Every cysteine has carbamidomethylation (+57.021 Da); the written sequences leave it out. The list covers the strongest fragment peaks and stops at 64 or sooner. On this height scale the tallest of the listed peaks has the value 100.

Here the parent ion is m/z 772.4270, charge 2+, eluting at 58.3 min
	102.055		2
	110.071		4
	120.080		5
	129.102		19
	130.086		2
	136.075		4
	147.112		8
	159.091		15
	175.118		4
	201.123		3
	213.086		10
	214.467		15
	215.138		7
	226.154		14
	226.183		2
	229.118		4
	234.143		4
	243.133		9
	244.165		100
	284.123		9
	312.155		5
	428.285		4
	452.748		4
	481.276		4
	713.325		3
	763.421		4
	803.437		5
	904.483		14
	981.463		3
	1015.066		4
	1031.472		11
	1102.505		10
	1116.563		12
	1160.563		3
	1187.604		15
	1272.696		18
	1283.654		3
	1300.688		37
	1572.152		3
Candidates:
- QRYEILTPN[+0.9840]AIPK [0.98]
Mods: deamidation on N9
Chemical formula: C70H114N18O21
Theoretical neutral mass: 1542.8406 Da
Error: -0.7 ppm
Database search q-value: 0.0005
Observed mass: 1542.839 Da
Residues the ladder does not order: Q1-L6, P8-N9
Fragment matches:
102.06	immonium E
129.10	y1-H2O
130.09	y1-NH3
136.08	immonium Y
147.11	y1
213.09	int PN[+0.9840]
215.14	int LT
226.15	y2-H2O
243.13	int EI
244.17	y2
284.12	int PN[+0.9840]A
428.29	y4
452.75	b7++
763.42	precursor-H2O++
803.44	b6
904.48	b7
1116.56	b9
1187.60	b10
1272.70	a11
1283.65	b11-NH3
1300.69	b11

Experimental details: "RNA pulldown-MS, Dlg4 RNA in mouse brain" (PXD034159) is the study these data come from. Source organism: Mus musculus. Recorded for this sample: material: brain lysate; extract: RNA pulldown eluate (biotin elution). The proteins underwent trypsin digestion. Spectrometer: Q Exactive HF.